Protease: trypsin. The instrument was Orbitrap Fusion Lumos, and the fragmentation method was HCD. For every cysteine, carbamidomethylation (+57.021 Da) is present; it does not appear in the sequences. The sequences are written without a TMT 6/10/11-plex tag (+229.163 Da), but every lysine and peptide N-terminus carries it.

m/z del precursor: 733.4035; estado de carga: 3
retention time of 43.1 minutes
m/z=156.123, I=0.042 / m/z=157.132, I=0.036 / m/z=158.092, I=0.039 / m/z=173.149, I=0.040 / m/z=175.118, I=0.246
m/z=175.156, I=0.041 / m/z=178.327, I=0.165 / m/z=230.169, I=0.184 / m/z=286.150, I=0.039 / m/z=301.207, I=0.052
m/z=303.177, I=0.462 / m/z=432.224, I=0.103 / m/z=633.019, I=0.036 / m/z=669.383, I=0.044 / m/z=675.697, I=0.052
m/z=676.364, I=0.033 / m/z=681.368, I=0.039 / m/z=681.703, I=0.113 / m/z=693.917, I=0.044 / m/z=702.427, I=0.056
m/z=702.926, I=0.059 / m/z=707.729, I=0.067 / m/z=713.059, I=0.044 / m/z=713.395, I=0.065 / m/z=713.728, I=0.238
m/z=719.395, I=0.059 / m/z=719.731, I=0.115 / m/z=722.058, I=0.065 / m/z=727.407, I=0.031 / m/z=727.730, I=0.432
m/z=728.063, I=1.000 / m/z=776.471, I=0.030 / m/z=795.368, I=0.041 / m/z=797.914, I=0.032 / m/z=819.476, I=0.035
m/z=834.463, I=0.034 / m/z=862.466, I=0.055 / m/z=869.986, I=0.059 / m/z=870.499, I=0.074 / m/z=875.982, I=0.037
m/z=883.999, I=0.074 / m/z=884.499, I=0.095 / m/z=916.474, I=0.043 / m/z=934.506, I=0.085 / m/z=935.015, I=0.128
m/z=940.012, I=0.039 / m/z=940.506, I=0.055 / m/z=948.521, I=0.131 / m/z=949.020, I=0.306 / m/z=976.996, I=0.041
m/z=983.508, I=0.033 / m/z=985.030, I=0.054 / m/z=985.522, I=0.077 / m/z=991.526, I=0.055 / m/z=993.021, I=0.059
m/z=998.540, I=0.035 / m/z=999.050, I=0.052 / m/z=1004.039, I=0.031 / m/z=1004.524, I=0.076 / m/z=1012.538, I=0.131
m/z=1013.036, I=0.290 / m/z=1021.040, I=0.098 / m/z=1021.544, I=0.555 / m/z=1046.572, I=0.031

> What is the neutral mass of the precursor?
By the relation M = (m/z − 1.00728) × 3, M is 2197.189 Da.

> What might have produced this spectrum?
AFREEAIKFSEEQR
ID confidence: confident, 99%

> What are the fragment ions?
- 158.092: y1-NH3+
- 175.118: y1+
- 230.169: intact tag
- 286.150: y2-NH3+
- 301.207: b1+
- 303.177: y2+
- 432.224: y3+
- 693.917: b8-NH3++
- 702.427: b8++
- 702.926: b8++ iso1
- 727.407: prec-H2O+++
- 727.730: prec-NH3+++
- 728.063: prec-NH3+++ iso1
- 795.368: y6+
- 797.914: y11++
- 819.476: b10++
- 862.466: b5+
- 875.982: y12++
- 883.999: b11++
- 884.499: b11++ iso1
- 916.474: b6-NH3+
- 940.012: b12-NH3++
- 940.506: y13-H2O++
- 948.521: b12++
- 1004.039: b13-NH3++
- 1012.538: b13++
- 1013.036: b13++ iso1
- 1046.572: b7+